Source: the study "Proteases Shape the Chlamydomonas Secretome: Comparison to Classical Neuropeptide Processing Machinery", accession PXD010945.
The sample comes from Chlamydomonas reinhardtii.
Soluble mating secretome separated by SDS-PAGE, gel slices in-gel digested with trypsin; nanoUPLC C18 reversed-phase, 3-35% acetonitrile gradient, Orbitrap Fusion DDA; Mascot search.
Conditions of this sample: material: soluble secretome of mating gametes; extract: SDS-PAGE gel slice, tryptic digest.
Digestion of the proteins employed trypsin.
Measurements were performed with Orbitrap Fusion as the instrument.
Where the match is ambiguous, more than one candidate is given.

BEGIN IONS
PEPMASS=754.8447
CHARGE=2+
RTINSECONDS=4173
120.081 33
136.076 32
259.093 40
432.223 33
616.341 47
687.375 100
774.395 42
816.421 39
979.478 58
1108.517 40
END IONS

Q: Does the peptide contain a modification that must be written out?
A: Nope.

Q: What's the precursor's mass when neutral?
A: Multiplying (m/z − 1.00728) by 2 gives a neutral mass of 1507.675 Da.

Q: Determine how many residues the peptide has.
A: Residues: 13.

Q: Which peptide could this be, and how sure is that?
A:
  AAEEEYEAALEQR	confident, 99%

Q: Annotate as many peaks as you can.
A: 136.076 imm. Y, 259.093 EE internal, 432.223 y3, 616.341 y5, 687.375 y6, 816.421 y7, 979.478 y8, 1108.517 y9